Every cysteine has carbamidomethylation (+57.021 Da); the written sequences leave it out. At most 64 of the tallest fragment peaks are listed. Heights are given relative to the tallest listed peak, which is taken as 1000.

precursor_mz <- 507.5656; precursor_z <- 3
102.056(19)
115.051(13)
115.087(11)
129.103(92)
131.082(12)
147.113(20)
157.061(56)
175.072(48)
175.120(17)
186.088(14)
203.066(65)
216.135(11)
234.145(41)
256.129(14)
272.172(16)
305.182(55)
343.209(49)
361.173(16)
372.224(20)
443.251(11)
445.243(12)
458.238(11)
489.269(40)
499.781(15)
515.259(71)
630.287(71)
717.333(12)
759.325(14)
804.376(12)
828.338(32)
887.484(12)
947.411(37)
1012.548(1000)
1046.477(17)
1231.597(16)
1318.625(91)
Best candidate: SDSGKVSTEN[Deamidated]GDAPR
Certainty: 0.99
Modifications: deamidation on N10 | Chemical formula: C59H97N19O28 | Mass error: -0.0 ppm | Bonds covered: 12 of 14 | Protein match: Brefeldin A-inhibited guanine nucleotide-exchange protein 2 (ARFGEF2, Q9Y6D5) | Species: Homo sapiens | Neutral mass: 1519.675 Da
Fragment annotation:
102.056(19) <imm. E>
115.051(13) <none>
115.087(11) <none>
129.103(92) <none>
131.082(12) <none>
147.113(20) <none>
157.061(56) <none>
175.072(48) <a2>
175.120(17) <y1>
186.088(14) <none>
203.066(65) <b2>
216.135(11) <none>
234.145(41) <none>
256.129(14) <none>
272.172(16) <y2>
305.182(55) <none>
343.209(49) <y3>
361.173(16) <none>
372.224(20) <int SGKV>
443.251(11) <none>
445.243(12) <none>
458.238(11) <y4>
489.269(40) <none>
499.781(15) <none>
515.259(71) <y5>
630.287(71) <y6>
717.333(12) <y14^2>
759.325(14) <y7>
804.376(12) <none>
828.338(32) <none>
887.484(12) <none>
947.411(37) <y9>
1012.548(1000) <none>
1046.477(17) <y10>
1231.597(16) <y12>
1318.625(91) <y13>

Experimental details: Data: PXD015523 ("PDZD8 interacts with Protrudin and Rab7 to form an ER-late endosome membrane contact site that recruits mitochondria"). The sample comes from Homo sapiens. Experimental condition: strain: HCT116; material: cells; treatment: DSP crosslinking; extract: immunoprecipitation, on-bead tryptic digest. Cleaved with trypsin. The instrument in this experiment was Q Exactive Plus. Where isotope peaks gave a fragment's charge, it was converted to its singly charged m/z.